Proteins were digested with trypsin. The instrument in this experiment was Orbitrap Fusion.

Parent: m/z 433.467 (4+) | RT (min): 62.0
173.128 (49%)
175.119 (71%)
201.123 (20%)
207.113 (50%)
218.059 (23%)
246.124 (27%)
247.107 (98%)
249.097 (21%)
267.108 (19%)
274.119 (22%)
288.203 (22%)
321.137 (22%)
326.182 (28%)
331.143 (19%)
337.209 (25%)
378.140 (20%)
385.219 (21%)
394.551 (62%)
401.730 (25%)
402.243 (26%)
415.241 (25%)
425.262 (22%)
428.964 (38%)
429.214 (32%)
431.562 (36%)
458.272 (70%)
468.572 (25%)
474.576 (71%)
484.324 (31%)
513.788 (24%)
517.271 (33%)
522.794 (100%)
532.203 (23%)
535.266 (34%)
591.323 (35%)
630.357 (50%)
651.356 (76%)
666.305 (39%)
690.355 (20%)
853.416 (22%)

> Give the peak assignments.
{"175.119": "y1 +R", "337.209": "y5++", "401.730": "y6++ +E", "458.272": "y7++ +L", "522.794": "y8++ +E", "591.323": "y9++ +H", "394.551": "y9+++", "415.241": "y3-NH3", "513.788": "y8-H2O++", "274.119": "b2-H2O", "532.203": "b4-H2O", "428.964": "p-H2O++++", "429.214": "p-NH3++++"}

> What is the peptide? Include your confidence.
QYEEHELEQITRR (prob. 99%)

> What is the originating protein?
Glutamate dehydrogenase (SPO1743, Q5LSM4, Ruegeria pomeroyi), residues 116 to 128.

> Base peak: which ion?
At m/z 522.794 the ion is y8++, which denotes the last 8 residues (ELEQITRR), charge 2+.

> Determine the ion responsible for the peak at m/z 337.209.
The peak at m/z 337.209 is y5++: the last 5 residues (QITRR), charge 2+.